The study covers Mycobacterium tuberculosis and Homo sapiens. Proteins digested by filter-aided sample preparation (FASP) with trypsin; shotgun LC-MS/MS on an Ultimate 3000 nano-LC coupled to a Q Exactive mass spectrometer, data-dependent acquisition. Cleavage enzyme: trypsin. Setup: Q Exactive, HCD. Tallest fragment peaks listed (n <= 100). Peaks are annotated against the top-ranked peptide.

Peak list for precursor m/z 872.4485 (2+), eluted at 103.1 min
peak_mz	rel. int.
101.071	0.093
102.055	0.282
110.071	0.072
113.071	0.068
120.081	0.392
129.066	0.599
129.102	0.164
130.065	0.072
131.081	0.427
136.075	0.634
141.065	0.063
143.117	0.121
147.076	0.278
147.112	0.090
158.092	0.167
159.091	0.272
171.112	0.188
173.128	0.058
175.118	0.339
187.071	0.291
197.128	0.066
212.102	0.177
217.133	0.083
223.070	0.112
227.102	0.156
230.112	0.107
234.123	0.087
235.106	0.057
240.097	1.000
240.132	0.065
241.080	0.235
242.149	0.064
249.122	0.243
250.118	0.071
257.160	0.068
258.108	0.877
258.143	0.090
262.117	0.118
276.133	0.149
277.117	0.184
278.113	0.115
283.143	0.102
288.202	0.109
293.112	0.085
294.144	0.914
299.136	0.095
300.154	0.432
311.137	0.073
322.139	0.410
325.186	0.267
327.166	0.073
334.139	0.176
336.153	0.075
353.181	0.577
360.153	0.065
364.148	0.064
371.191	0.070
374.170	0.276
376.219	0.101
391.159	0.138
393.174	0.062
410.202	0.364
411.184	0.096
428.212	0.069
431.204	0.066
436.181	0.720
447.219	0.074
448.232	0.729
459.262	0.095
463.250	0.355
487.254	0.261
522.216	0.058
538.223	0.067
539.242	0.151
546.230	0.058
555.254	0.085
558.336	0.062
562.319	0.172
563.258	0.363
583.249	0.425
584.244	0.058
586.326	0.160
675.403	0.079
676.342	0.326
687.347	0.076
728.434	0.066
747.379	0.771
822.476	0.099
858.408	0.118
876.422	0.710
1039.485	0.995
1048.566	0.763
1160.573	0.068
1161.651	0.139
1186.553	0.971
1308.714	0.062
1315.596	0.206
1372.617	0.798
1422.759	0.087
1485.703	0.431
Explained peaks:
294.144,a2
1048.566,y9
436.181,b3
136.075,immonium Y
131.081,a1
583.249,b4
322.139,b2
120.081,immonium F
463.250,y4
102.055,immonium E
374.170,internal PEF
487.254,internal FLPE
562.319,y5
129.102,y1-H2O
586.326,internal PEFLV
1161.651,y10
376.219,y3
822.476,y7
101.071,immonium Q
258.143,y2-NH3
147.112,y1
1422.759,y12
555.254,a4
675.403,y6
257.160,y2-H2O
1308.714,y11
Plausible peptides:
1) [+57.0215]-TYNFLPEFLVSTQK, probability 0.70